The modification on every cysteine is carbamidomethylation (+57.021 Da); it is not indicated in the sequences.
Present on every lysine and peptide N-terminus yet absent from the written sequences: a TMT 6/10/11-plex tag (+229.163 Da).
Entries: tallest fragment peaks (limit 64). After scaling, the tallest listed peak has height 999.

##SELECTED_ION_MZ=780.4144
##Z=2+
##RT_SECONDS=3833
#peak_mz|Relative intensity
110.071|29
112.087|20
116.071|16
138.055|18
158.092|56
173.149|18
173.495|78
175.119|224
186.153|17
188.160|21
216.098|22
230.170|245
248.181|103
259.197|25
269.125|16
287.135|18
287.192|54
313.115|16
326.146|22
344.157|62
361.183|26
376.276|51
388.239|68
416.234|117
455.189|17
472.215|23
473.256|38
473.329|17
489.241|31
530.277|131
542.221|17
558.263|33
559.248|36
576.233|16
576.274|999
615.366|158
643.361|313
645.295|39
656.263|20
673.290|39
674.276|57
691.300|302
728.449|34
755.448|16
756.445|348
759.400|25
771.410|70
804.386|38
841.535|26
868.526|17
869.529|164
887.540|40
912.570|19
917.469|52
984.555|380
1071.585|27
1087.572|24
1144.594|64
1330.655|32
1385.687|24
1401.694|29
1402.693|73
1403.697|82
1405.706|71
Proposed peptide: GEGGILIN[Deamidated]SQGER
Confidence in the match: 99%
Competing matches: none found
Calculated monoisotopic mass: 1558.8154 Da
Intensity explained: 82%
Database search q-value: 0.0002
Precursor neutral mass: 1558.814 Da
Order not shown by the fragments: G11-E12
Peak annotations:
| m/z | ion |
|---|---|
| 576.274 | y5 |
| 984.555 | b8 |
| 756.445 | b6 |
| 643.361 | b5 |
| 691.300 | y6 |
| 230.170 | tag ion |
| 175.119 | y1 |
| 869.529 | b7 |
| 615.366 | a5 |
| 530.277 | b4 |
| 416.234 | b2 |
| 771.410 | parent-H2O(2+) |
| 388.239 | a2 |
| 1144.594 | y11 |
| 344.157 | y3-NH3 |
| 674.276 | y6-NH3 |
| 158.092 | y1-NH3 |
| 287.192 | b1 |
| 917.469 | y8 |
| 673.290 | y6-H2O |
| 804.386 | y7 |
| 473.256 | b3 |
| 559.248 | y5-NH3 |
| 728.449 | a6 |
| 558.263 | y5-H2O |
| 489.241 | y4 |
| 1071.585 | b9 |
| 361.183 | y3 |
| 841.535 | a7 |
| 259.197 | a1 |
| 1087.572 | y10 |
| 472.215 | y4-NH3 |
| 216.098 | int(SQ) |
| 112.087 | imm(R-NH3) |
| 287.135 | y2-NH3 |

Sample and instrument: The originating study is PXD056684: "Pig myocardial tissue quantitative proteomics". In terms of species, the sample is from Sus scrofa domesticus. The sample: strain: Large White; material: myocardial tissue. Digestion of the proteins employed trypsin. Acquired on Orbitrap Fusion with HCD.